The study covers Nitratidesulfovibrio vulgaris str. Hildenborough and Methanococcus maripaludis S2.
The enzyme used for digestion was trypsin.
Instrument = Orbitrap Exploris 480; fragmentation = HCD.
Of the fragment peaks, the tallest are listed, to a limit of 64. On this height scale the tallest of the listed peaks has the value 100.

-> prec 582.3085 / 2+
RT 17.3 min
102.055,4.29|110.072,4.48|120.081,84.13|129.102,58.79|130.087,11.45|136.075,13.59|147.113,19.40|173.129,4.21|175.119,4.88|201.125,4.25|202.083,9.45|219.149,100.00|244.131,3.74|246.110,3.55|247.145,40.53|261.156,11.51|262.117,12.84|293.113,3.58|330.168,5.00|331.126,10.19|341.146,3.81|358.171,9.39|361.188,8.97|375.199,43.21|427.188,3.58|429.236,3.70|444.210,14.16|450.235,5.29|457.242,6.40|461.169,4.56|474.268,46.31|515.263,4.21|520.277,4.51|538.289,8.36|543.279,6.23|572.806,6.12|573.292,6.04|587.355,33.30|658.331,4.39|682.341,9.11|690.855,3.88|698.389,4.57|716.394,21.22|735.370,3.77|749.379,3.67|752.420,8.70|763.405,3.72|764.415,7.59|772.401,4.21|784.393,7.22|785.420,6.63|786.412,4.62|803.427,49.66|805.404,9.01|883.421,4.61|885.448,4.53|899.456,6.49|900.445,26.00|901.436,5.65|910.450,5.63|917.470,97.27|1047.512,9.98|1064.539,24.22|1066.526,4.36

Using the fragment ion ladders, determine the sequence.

The 2+ precursor at m/z 582.3085 corresponds to a neutral mass of 1162.602 Da.

In the y series, reading runs from the C-terminus and begins at water plus a proton (19.018):
y1 147.113: +128.095 = K
y2 261.156: +114.043 = N
y3 375.199: +114.043 = N
y4 474.268: +99.069 = V
y5 587.355: +113.087 = L/I
y6 716.394: +129.039 = E
y7 803.427: +87.033 = S
y8 917.470: +114.043 = N
y9 1064.539: +147.069 = F
MH+ minus the last y ion: 99.07 = V

Reading from the N-terminal end, the b series starts at a proton (1.007):
b2 247.145: +246.138 = a gap that may be F + V (this step gives no order)
b3 361.188: +114.043 = N

For the matched peptide, VFNSEIVNNK, the calculated mass is 1162.598 Da. Telling L from I takes more than these masses.

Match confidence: almost certain
Annotation:
Imm-E	102.06
Imm-F	120.08
y1-H2O	129.10
y1-NH3	130.09
y1	147.11
int. NS	202.08
a2	219.15
y2-NH3	244.13
b2	247.15
y2	261.16
int. FN	262.12
int. SEI	330.17
int. NSE	331.13
y3-NH3	358.17
b3	361.19
y3	375.20
int. SEIV	429.24
int. NSEI	444.21
y8-H2O++	450.24
y4-NH3	457.24
y4	474.27
y5	587.36
y6-H2O	698.39
y6	716.39
y7-H2O	785.42
y7	803.43
b8-H2O	885.45
y8-H2O	899.46
y8-NH3	900.45
y8	917.47
y9-NH3	1047.51
y9	1064.54